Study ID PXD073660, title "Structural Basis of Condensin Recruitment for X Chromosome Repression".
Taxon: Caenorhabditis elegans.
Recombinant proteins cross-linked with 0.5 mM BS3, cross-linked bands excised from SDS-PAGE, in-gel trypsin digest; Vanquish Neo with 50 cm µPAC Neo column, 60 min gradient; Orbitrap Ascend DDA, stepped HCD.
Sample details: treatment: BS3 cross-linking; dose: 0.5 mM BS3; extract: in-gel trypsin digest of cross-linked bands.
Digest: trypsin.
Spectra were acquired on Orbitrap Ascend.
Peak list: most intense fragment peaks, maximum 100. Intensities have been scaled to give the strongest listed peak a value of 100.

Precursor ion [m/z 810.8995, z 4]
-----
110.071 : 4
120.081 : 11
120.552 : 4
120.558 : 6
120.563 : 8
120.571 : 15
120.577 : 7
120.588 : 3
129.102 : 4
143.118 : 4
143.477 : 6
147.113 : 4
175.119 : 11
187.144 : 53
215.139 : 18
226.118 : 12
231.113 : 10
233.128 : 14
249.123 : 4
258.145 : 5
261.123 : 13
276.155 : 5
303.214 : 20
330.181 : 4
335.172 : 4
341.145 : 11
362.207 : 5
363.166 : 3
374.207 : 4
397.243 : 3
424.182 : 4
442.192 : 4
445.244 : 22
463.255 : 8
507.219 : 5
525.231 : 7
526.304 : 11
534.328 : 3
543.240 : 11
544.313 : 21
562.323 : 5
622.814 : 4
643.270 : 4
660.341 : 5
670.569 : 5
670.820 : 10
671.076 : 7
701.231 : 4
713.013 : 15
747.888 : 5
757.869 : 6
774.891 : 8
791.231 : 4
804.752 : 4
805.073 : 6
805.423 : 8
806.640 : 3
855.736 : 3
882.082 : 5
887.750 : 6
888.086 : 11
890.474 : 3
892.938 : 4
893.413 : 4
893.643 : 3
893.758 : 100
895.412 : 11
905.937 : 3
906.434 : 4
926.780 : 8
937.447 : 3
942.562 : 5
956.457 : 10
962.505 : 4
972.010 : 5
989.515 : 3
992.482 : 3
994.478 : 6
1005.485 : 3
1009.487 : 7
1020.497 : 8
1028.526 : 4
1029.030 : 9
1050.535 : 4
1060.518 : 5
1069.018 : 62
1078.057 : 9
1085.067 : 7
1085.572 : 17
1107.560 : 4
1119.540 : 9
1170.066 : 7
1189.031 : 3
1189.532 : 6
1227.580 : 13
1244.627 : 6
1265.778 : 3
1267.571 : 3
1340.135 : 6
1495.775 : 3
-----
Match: TIFTVPQDTTPGATSNDLHHLVSVMC[+57.0215]DKR (99%)
Chemical formula: C138H222N40O46S2; Theoretical neutral mass: 3239.5703 Da; Mass error: -0.4 ppm; Share of listed intensity explained: 60%; Cleavages seen: 18 of 28; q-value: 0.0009; Source protein: Condensin complex subunit 1 (dpy-28, Q9U2M1); Protein positions: 1085-1113; Species: Caenorhabditis elegans; Stretches of unproven order: T1-I2, P6-Q7, G12-A13, S15-D17, L18-H19, S23-D27
Assignments:
110.07	immonium H
120.08	immonium F
175.12	y1
187.14	a2
215.14	b2
226.12	internal PQ
231.11	internal FT-H2O
249.12	internal FT
303.21	y2
341.15	internal PQD
362.21	b3
442.19	internal PQDT
445.24	b4-H2O
463.26	b4
534.33	a5
543.24	internal PQDTT
544.31	b5-H2O
562.32	b5
622.81	y10++
713.01	y19+++
747.89	y12++
806.64	p-NH3++++
893.76	y24+++
895.41	y7
905.94	y15++
906.43	y15++ isotope
926.78	y25+++
956.46	y16++
994.48	y8
1009.49	y27+++
1020.50	y18++
1069.02	y19++
1107.56	y9
1119.54	y20++
1170.07	y21++
1227.58	y22++
1244.63	y10
1340.14	y24++